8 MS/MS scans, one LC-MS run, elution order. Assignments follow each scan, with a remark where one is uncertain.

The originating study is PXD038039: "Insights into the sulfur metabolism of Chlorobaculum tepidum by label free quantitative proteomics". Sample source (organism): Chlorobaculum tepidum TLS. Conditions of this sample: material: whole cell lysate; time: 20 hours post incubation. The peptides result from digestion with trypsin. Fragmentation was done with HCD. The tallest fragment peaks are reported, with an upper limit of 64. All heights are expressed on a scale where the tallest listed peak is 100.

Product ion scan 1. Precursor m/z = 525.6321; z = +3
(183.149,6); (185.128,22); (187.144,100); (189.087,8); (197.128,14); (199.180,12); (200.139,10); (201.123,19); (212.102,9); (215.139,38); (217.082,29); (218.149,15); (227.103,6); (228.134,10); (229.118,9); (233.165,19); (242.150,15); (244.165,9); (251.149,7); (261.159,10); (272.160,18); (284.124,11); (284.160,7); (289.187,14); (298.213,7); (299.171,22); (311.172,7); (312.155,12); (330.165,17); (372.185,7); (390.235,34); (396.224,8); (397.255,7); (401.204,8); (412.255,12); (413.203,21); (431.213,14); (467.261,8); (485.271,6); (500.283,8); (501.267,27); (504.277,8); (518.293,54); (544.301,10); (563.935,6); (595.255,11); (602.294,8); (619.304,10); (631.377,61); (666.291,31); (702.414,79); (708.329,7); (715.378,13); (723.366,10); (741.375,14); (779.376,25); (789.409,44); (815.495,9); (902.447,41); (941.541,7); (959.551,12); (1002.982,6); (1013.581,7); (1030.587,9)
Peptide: TLSEIAGSLAIQTAAK at M+1
Certainty: 99%
Observed mass: 1573.874 Da (M+1 peak)
Order not fixed by the main ion series: T1-L2, S3-E4, G7-S8, A15-K16
Peak assignments:
(183.149,6) [none]; (185.128,22) [int(IA)]; (187.144,100) [a2]; (189.087,8) [int(SE-CO)]; (197.128,14) [b2-H2O]; (199.180,12) [none]; (200.139,10) [y2-H2O]; (201.123,19) [y2-NH3]; (212.102,9) [none]; (215.139,38) [b2]; (217.082,29) [int(SE)]; (218.149,15) [y2]; (227.103,6) [none]; (228.134,10) [none]; (229.118,9) [none]; (233.165,19) [none]; (242.150,15) [int(IQ)]; (244.165,9) [none]; (251.149,7) [none]; (261.159,10) [none]; (272.160,18) [y3-NH3]; (284.124,11) [none]; (284.160,7) [b3-H2O]; (289.187,14) [y3]; (298.213,7) [int(LAI)]; (299.171,22) [none]; (311.172,7) [none]; (312.155,12) [int(LSE-H2O)]; (330.165,17) [int(LSE)]; (372.185,7) [int(QTAA)]; (390.235,34) [y4]; (396.224,8) [none]; (397.255,7) [none]; (401.204,8) [int(SEIA)]; (412.255,12) [none]; (413.203,21) [b4-H2O]; (431.213,14) [b4]; (467.261,8) [none]; (485.271,6) [none]; (500.283,8) [y5-H2O]; (501.267,27) [y5-NH3]; (504.277,8) [none]; (518.293,54) [y5]; (544.301,10) [b5]; (563.935,6) [none]; (595.255,11) [none]; (602.294,8) [none]; (619.304,10) [none]; (631.377,61) [y6]; (666.291,31) [none]; (702.414,79) [y7]; (708.329,7) [none]; (715.378,13) [none]; (723.366,10) [none]; (741.375,14) [b8-H2O]; (779.376,25) [none]; (789.409,44) [none]; (815.495,9) [y8]; (902.447,41) [none]; (941.541,7) [y10-H2O]; (959.551,12) [y10]; (1002.982,6) [none]; (1013.581,7) [none]; (1030.587,9) [y11]

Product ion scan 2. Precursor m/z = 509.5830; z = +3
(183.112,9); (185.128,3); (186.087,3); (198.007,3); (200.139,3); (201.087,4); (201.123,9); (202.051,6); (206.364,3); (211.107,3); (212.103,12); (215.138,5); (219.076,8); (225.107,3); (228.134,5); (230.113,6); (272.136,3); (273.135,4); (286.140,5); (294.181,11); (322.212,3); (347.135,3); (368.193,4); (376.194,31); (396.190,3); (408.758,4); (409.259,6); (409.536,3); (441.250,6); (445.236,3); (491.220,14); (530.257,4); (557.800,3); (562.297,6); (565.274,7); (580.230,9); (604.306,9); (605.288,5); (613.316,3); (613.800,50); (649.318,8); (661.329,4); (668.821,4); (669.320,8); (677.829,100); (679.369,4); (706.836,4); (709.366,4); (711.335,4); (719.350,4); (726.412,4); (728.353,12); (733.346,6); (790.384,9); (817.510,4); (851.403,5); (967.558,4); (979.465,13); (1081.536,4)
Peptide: no reliable match
Observed mass: 1525.727 Da

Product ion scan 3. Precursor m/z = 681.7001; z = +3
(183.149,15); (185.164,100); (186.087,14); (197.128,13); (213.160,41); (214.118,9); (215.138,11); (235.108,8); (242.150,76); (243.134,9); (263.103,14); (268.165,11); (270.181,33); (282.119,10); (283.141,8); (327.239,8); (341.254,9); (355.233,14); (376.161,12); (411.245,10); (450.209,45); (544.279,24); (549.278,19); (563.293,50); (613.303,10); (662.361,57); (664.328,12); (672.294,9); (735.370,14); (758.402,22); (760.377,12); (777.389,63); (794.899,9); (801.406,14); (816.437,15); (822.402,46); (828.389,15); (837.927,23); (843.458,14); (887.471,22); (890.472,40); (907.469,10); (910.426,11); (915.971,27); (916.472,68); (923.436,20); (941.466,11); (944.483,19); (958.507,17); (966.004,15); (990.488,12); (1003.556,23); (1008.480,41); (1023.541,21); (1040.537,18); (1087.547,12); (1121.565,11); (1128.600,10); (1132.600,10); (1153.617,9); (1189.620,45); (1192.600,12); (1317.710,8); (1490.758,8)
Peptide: IVGVGQGDKGEIIDVIGW[Dioxidation]R
Certainty: 85%
Lower-ranked matches: other (confidence 15%)
Observed mass: 2042.078 Da
Order not fixed by the main ion series: I1-V2, G5-D8, G17-R19
Peak assignments:
(183.149,15) [none]; (185.164,100) [a2]; (186.087,14) [int(GQ)]; (197.128,13) [none]; (213.160,41) [b2]; (214.118,9) [int(GVG)]; (215.138,11) [int(EI-CO)]; (235.108,8) [none]; (242.150,76) [none]; (243.134,9) [int(EI)]; (263.103,14) [none]; (268.165,11) [none]; (270.181,33) [b3]; (282.119,10) [none]; (283.141,8) [none]; (327.239,8) [none]; (341.254,9) [none]; (355.233,14) [none]; (376.161,12) [y2-NH3]; (411.245,10) [none]; (450.209,45) [y3]; (544.279,24) [none]; (549.278,19) [none]; (563.293,50) [y4]; (613.303,10) [none]; (662.361,57) [y5]; (664.328,12) [none]; (672.294,9) [none]; (735.370,14) [none]; (758.402,22) [none]; (760.377,12) [none]; (777.389,63) [y6]; (794.899,9) [none]; (801.406,14) [none]; (816.437,15) [none]; (822.402,46) [none]; (828.389,15) [none]; (837.927,23) [y15^2+]; (843.458,14) [none]; (887.471,22) [none]; (890.472,40) [y7]; (907.469,10) [none]; (910.426,11) [none]; (915.971,27) [y17^2+]; (916.472,68) [none]; (923.436,20) [none]; (941.466,11) [none]; (944.483,19) [none]; (958.507,17) [none]; (966.004,15) [none]; (990.488,12) [none]; (1003.556,23) [y8]; (1008.480,41) [none]; (1023.541,21) [none]; (1040.537,18) [b11]; (1087.547,12) [none]; (1121.565,11) [none]; (1128.600,10) [none]; (1132.600,10) [y9]; (1153.617,9) [b12]; (1189.620,45) [y10]; (1192.600,12) [none]; (1317.710,8) [y11]; (1490.758,8) [none]

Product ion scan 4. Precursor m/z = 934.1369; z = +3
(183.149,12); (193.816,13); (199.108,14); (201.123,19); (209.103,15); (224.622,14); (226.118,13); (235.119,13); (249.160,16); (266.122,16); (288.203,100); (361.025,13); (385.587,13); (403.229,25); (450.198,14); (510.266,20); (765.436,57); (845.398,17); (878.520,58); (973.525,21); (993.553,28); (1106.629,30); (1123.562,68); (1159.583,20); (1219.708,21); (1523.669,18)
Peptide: GFMTTVHAYTNDQNILDLPHKDLR at M+1
Certainty: 85%
Lower-ranked matches: other (confidence 15%)
Observed mass: 2799.389 Da (M+1 peak)
Order not fixed by the main ion series: G1-A8, Y9-N14, P19-K21, L23-R24
Peak assignments:
(183.149,12) [none]; (193.816,13) [none]; (199.108,14) [none]; (201.123,19) [int(TV)]; (209.103,15) [int(HA)]; (224.622,14) [none]; (226.118,13) [none]; (235.119,13) [int(PH)]; (249.160,16) [none]; (266.122,16) [none]; (288.203,100) [y2]; (361.025,13) [none]; (385.587,13) [none]; (403.229,25) [y3]; (450.198,14) [int(AYTN)]; (510.266,20) [none]; (765.436,57) [y6]; (845.398,17) [b8]; (878.520,58) [y7]; (973.525,21) [none]; (993.553,28) [y8]; (1106.629,30) [y9]; (1123.562,68) [none]; (1159.583,20) [none]; (1219.708,21) [y10]; (1523.669,18) [none]

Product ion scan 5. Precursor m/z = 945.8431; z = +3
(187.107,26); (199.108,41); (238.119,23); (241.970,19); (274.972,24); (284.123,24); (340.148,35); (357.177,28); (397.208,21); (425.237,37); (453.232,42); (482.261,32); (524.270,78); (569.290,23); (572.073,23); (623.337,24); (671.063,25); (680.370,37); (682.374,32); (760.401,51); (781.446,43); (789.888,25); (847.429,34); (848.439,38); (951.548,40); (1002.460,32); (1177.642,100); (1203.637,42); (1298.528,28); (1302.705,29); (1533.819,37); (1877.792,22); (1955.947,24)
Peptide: [Glu->pyro-Glu]-EIDLAVHSLKDVPTGTPEGLVISSFTK
Certainty: 75%
Lower-ranked matches: other (confidence 25%)
Observed mass: 2834.507 Da
Peak assignments:
(187.107,26) [none]; (199.108,41) [int(PT)]; (238.119,23) [none]; (241.970,19) [none]; (274.972,24) [none]; (284.123,24) [int(PEG)]; (340.148,35) [b3]; (357.177,28) [int(PTGT)]; (397.208,21) [int(PEGL)]; (425.237,37) [a4]; (453.232,42) [b4]; (482.261,32) [y4]; (524.270,78) [b5]; (569.290,23) [y5]; (572.073,23) [none]; (623.337,24) [b6]; (671.063,25) [none]; (680.370,37) [none]; (682.374,32) [y6]; (760.401,51) [b7]; (781.446,43) [y7]; (789.888,25) [none]; (847.429,34) [b8]; (848.439,38) [none]; (951.548,40) [y9]; (1002.460,32) [none]; (1177.642,100) [y11]; (1203.637,42) [b11]; (1298.528,28) [none]; (1302.705,29) [b12]; (1533.819,37) [y15]; (1877.792,22) [none]; (1955.947,24) [none]

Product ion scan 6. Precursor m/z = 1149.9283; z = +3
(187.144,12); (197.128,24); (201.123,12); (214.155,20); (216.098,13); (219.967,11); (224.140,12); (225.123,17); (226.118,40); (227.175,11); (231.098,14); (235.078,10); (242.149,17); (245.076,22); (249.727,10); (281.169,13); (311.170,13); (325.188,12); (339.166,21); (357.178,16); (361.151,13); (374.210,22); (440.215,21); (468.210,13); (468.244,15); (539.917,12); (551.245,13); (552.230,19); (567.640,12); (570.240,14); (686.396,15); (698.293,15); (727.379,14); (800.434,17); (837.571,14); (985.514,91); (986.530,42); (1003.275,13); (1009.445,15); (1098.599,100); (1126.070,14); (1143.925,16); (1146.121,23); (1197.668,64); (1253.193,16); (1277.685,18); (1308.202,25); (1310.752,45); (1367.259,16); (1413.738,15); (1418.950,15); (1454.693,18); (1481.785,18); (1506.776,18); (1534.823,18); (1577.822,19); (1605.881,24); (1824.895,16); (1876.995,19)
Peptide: QLDETEVQ[Deamidated]TLADKVGVDASHLVLGQNGILNNR
Certainty: 85%
Lower-ranked matches: other (confidence 15%)
Observed mass: 3446.763 Da
Order not fixed by the main ion series: Q1-L2, T5-V14, G15-D17, S19-H20, G24-Q25, G27-R32
Peak assignments:
(187.144,12) [none]; (197.128,24) [none]; (201.123,12) [none]; (214.155,20) [a2]; (216.098,13) [none]; (219.967,11) [none]; (224.140,12) [b2-H2O]; (225.123,17) [b2-NH3]; (226.118,40) [none]; (227.175,11) [int(IL)]; (231.098,14) [int(ET)]; (235.078,10) [none]; (242.149,17) [b2]; (245.076,22) [int(DE)]; (249.727,10) [none]; (281.169,13) [none]; (311.170,13) [none]; (325.188,12) [none]; (339.166,21) [b3-H2O]; (357.178,16) [b3]; (361.151,13) [none]; (374.210,22) [none]; (440.215,21) [none]; (468.210,13) [b4-H2O]; (468.244,15) [none]; (539.917,12) [none]; (551.245,13) [none]; (552.230,19) [none]; (567.640,12) [none]; (570.240,14) [b5-NH3]; (686.396,15) [y6]; (698.293,15) [b6-H2O]; (727.379,14) [none]; (800.434,17) [y7]; (837.571,14) [none]; (985.514,91) [y9]; (986.530,42) [none]; (1003.275,13) [none]; (1009.445,15) [none]; (1098.599,100) [y10]; (1126.070,14) [b21^2+]; (1143.925,16) [parent-H2O^3+]; (1146.121,23) [none]; (1197.668,64) [y11]; (1253.193,16) [none]; (1277.685,18) [none]; (1308.202,25) [y25-H2O^2+]; (1310.752,45) [y12]; (1367.259,16) [none]; (1413.738,15) [none]; (1418.950,15) [none]; (1454.693,18) [b13-H2O]; (1481.785,18) [y28^2+]; (1506.776,18) [none]; (1534.823,18) [y14]; (1577.822,19) [none]; (1605.881,24) [y15]; (1824.895,16) [b17-H2O]; (1876.995,19) [y18]

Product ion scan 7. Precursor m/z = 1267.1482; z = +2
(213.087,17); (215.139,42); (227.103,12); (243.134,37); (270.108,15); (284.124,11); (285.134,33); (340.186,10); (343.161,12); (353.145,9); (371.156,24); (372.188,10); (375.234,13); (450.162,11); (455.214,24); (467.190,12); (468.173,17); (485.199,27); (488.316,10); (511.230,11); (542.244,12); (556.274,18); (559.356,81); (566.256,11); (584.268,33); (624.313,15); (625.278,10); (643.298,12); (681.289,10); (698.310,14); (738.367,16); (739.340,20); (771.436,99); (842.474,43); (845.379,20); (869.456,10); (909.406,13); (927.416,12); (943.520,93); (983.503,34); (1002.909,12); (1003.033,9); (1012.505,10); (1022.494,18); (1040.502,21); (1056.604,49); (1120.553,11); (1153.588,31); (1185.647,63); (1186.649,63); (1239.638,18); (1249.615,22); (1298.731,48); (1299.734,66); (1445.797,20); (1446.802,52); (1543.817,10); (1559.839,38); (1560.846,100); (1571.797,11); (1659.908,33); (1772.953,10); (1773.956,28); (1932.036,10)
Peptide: ELFPDGTNVN[Deamidated]FLEITAPDALSIR
Certainty: 65%
Lower-ranked matches: ELFPDGTN[Deamidated]VNFLEITAPDALSIR (confidence 15%); ELFPDGTNVNFLEITAPDALSIR at M+1 (confidence 10%)
Observed mass: 2532.282 Da
Peak assignments, taking the likeliest candidate:
(213.087,17) [int(PD)]; (215.139,42) [a2]; (227.103,12) [none]; (243.134,37) [b2]; (270.108,15) [int(PDG)]; (284.124,11) [int(APD)]; (285.134,33) [none]; (340.186,10) [none]; (343.161,12) [none]; (353.145,9) [none]; (371.156,24) [int(PDGT)]; (372.188,10) [b3-H2O]; (375.234,13) [y3]; (450.162,11) [none]; (455.214,24) [none]; (467.190,12) [none]; (468.173,17) [none]; (485.199,27) [int(PDGTN)]; (488.316,10) [y4]; (511.230,11) [none]; (542.244,12) [none]; (556.274,18) [none]; (559.356,81) [y5]; (566.256,11) [none]; (584.268,33) [b5-H2O]; (624.313,15) [none]; (625.278,10) [none]; (643.298,12) [none]; (681.289,10) [none]; (698.310,14) [none]; (738.367,16) [none]; (739.340,20) [none]; (771.436,99) [y7]; (842.474,43) [y8]; (845.379,20) [none]; (869.456,10) [none]; (909.406,13) [none]; (927.416,12) [none]; (943.520,93) [y9]; (983.503,34) [none]; (1002.909,12) [none]; (1003.033,9) [none]; (1012.505,10) [none]; (1022.494,18) [none]; (1040.502,21) [none]; (1056.604,49) [y10]; (1120.553,11) [none]; (1153.588,31) [none]; (1185.647,63) [y11]; (1186.649,63) [y11 13C]; (1239.638,18) [none]; (1249.615,22) [none]; (1298.731,48) [y12]; (1299.734,66) [y12 13C]; (1445.797,20) [y13]; (1446.802,52) [none]; (1543.817,10) [none]; (1559.839,38) [none]; (1560.846,100) [none]; (1571.797,11) [none]; (1659.908,33) [y15]; (1772.953,10) [none]; (1773.956,28) [none]; (1932.036,10) [none]

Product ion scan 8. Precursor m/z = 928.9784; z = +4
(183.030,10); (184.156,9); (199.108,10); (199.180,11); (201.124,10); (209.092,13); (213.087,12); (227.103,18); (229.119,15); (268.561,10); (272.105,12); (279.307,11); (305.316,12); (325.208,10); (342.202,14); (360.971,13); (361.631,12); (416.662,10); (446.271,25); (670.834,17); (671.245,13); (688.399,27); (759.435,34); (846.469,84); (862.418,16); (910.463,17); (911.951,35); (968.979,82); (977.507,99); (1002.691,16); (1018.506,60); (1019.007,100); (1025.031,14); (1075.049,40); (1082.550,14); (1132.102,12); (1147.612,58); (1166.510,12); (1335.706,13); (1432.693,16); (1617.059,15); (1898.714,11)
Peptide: VNPEKQDVSVALAGHEFDVLIDSTGIMSAIETGLR at M+1
Certainty: 90%
Observed mass: 3711.884 Da (M+1 peak)
Order not fixed by the main ion series: V1-V8, S9-D18, I21-T24, G25-I26, I30-E31, T32-R35
Peak assignments:
(183.030,10) [none]; (184.156,9) [none]; (199.108,10) [int(PE-CO)]; (199.180,11) [none]; (201.124,10) [int(ID-CO)]; (209.092,13) [int(PE-H2O)]; (213.087,12) [none]; (227.103,18) [int(PE)]; (229.119,15) [int(ID)]; (268.561,10) [none]; (272.105,12) [none]; (279.307,11) [none]; (305.316,12) [none]; (325.208,10) [none]; (342.202,14) [int(LID)]; (360.971,13) [none]; (361.631,12) [none]; (416.662,10) [none]; (446.271,25) [y4]; (670.834,17) [none]; (671.245,13) [none]; (688.399,27) [y6]; (759.435,34) [y7]; (846.469,84) [y8]; (862.418,16) [none]; (910.463,17) [b8]; (911.951,35) [none]; (968.979,82) [b18^2+]; (977.507,99) [y9]; (1002.691,16) [none]; (1018.506,60) [b19^2+]; (1019.007,100) [b19^2+ 13C]; (1025.031,14) [none]; (1075.049,40) [b20^2+]; (1082.550,14) [none]; (1132.102,12) [none]; (1147.612,58) [y11]; (1166.510,12) [none]; (1335.706,13) [none]; (1432.693,16) [none]; (1617.059,15) [none]; (1898.714,11) [none]